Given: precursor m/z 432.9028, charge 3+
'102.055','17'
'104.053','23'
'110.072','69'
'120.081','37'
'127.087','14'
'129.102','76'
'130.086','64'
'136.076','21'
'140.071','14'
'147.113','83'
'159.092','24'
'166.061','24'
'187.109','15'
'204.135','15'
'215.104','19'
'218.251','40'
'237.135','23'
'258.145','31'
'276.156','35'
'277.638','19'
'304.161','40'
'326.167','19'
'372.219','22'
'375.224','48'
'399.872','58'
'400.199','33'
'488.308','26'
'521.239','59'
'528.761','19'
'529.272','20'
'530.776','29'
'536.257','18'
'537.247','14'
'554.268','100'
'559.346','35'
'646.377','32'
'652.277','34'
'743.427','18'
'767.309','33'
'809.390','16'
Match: GPRQDPSAIVEK
Reliability: 99%
Lower-ranked matches: none in contention
Molecular formula: C55H93N17O19
Monoisotopic mass: 1295.6834 Da
Precursor mass error: +2.5 ppm
Bond coverage: 7 of 11
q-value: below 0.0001
Species: Mus musculus
Observed mass: 1295.687 Da
Fragment assignments:
| m/z | ion |
|---|---|
| 554.268 | b5 |
| 147.113 | y1 |
| 129.102 | y1-H2O |
| 130.086 | y1-NH3 |
| 375.224 | y3 |
| 276.156 | y2 |
| 559.346 | y5 |
| 646.377 | y6 |
| 258.145 | y2-H2O |
| 488.308 | y4 |
| 372.219 | y7++ |
| 326.167 | b6++ |
| 277.638 | b5++ |
| 536.257 | b5-H2O |
| 743.427 | y7 |
| 102.055 | imm(E) |
| 809.390 | b8 |
| 127.087 | a2 |
| 537.247 | b5-NH3 |

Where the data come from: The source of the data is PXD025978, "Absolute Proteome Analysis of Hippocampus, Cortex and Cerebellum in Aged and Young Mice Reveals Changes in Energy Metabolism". This sample is of Mus musculus origin. Recorded for this sample: strain: C57BL/10J; extract: SDS lysate, MED FASP LysC and trypsin digest. Proteins were subjected to digestion with trypsin. The measurements used Q Exactive HF as the mass spectrometer and HCD for fragmentation.